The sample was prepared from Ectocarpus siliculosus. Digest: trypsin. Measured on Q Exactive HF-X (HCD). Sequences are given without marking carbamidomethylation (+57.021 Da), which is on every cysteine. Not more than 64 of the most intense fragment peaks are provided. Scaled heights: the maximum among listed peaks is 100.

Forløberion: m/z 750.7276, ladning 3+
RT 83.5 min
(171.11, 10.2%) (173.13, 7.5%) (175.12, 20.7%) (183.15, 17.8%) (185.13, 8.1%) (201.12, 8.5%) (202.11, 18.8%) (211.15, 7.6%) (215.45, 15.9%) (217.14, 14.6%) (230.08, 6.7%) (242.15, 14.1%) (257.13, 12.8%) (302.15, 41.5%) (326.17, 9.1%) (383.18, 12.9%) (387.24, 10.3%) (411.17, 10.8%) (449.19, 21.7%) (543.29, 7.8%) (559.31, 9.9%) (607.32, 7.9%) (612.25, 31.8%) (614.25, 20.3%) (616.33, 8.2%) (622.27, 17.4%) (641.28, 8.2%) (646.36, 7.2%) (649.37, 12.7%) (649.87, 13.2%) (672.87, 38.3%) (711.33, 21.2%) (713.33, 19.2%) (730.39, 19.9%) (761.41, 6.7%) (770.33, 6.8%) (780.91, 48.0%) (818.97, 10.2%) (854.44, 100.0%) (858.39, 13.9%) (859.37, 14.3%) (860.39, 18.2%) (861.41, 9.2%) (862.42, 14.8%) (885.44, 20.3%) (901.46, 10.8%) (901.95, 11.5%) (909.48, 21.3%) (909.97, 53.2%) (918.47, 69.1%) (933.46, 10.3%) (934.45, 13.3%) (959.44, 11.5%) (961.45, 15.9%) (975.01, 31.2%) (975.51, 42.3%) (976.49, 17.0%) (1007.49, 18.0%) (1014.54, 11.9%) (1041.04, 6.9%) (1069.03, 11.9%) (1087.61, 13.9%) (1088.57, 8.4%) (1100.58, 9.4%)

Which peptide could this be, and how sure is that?
1) LGMIQFTDLNPELTAFQRR (confident)

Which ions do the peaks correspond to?
b(2) 171.11
y(1) 175.12
internal IQ 242.15
b(3) 302.15
b(5) 543.29
y(9)^2 559.31
y(10)-H2O^2 607.32
y(10)^2 616.33
y(11)^2 672.87
y(12)^2 730.39
y(6)-NH3 761.41
y(13)^2 780.91
y(14)^2 854.44
y(15)-H2O^2 909.48
y(15)-NH3^2 909.97
y(15)^2 918.47
y(16)^2 975.01
y(16)^2 isotope 975.51
y(18)^2 1069.03
y(9)-NH3 1100.58